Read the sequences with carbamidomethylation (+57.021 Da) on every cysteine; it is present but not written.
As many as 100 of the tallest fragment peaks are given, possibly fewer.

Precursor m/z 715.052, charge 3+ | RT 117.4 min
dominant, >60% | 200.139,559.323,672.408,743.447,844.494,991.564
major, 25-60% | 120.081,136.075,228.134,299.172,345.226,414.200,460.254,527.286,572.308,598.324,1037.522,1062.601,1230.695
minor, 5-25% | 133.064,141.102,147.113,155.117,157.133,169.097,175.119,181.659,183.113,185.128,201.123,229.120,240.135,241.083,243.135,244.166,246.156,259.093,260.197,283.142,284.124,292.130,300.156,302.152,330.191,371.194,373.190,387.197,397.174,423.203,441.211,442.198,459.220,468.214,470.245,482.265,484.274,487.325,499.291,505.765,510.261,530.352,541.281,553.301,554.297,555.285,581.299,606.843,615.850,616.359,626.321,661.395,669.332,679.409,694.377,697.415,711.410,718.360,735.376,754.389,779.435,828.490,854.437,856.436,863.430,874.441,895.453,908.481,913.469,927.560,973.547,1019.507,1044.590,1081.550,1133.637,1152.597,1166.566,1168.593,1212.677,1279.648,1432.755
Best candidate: NLADIAISDPAAFTALVDVAR - firm
Modified residues: none; Explained intensity: 67%; Source protein: Large ribosomal subunit protein bL20 (rplT, P9WHC5); Protein's organism: Mycobacterium tuberculosis; Measured neutral mass: 2142.134 Da; Order taken from the database: N1-L2, S8-D9
Fragment ions:
imm F	120.081
int PA-CO	141.102
int LA-CO	157.133
int PA	169.097
y1	175.119
int IS-H2O	183.113
int LA	185.128
a2	200.139
int IS	201.123
b2	228.134
int DI	229.120
int PAA	240.135
y2	246.156
int DPA	284.124
b3	299.172
int LAD	300.156
y3	345.226
int ADIA	371.194
b4-NH3	397.174
b4	414.200
y4	460.254
a5	499.291
b5-NH3	510.261
b5	527.286
y5	559.323
b6-NH3	581.299
b6	598.324
y12-H2O++	606.843
y12++	615.850
y6	672.408
b7-NH3	694.377
b7	711.410
y7	743.447
y8	844.494
b9-H2O	895.453
b9	913.469
y9-H2O	973.547
y9	991.564
y10-H2O	1044.590
y10	1062.601
b11	1081.550
y11	1133.637
b12	1152.597
y12-H2O	1212.677
y12	1230.695
y14	1432.755

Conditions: The material is from Mycobacterium tuberculosis H37Rv. The proteins underwent trypsin digestion. Mass spectrometer used: Orbitrap Eclipse.